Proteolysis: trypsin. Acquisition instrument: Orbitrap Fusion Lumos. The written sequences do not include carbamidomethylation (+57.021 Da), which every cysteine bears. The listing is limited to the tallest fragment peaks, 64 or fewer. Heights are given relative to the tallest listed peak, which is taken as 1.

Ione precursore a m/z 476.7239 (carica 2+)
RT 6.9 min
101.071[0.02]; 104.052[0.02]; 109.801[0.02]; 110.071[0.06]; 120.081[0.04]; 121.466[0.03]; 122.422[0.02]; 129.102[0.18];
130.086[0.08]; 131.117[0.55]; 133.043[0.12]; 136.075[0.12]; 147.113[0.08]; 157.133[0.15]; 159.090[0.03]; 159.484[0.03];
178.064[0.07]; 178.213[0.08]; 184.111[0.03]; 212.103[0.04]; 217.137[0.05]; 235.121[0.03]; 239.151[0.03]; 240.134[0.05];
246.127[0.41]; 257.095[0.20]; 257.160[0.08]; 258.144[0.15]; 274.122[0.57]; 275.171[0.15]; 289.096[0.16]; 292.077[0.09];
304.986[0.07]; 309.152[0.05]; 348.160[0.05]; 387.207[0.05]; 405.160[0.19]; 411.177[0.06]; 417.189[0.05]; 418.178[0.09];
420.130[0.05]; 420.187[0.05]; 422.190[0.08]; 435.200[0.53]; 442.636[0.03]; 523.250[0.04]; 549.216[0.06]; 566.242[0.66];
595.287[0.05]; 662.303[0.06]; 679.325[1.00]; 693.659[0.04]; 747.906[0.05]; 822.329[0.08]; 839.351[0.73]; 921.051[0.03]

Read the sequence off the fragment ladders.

Since the precursor at m/z 476.7239 has charge 2+, its neutral mass is 951.433 Da.

Starting from water plus a proton (19.018), the y series reads from the C-terminus:
y1 147.113: +128.095 = K
y2 275.171: +128.058 = Q
y3 435.200: +160.029 = C(+57.02)
y4 566.242: +131.042 = M
y5 679.325: +113.083 = L/I
y6 839.351: +160.026 = C(+57.02)
What is left from the last y ion to MH+: 113.09 = L/I

b series, N-terminal residue first, counted from a proton (1.007):
b2 274.122: +273.115 = a gap (could be C(+57.02) + L/I, or S + W, in either order)
b3 387.207: +113.085 = L/I

So the match is LCLMCQK, and its mass works out to 951.434 Da. Caveat: nothing in these steps tells L from I.

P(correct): 0.99
Peak assignments:
- 679.325: y5
- 839.351: y6
- 566.242: y4
- 274.122: b2
- 435.200: y3
- 246.127: a2
- 405.160: CLM internal
- 129.102: y1-H2O
- 289.096: CQ internal
- 275.171: y2
- 258.144: y2-NH3
- 133.043: Imm-C(cam)
- 292.077: MC internal
- 418.178: y3-NH3
- 147.113: y1
- 130.086: y1-NH3
- 257.160: y2-H2O
- 822.329: y6-NH3
- 662.303: y5-NH3
- 549.216: y4-NH3
- 387.207: b3
- 420.187: y6^2
- 417.189: y3-H2O
- 101.071: Imm-Q
- 104.052: Imm-M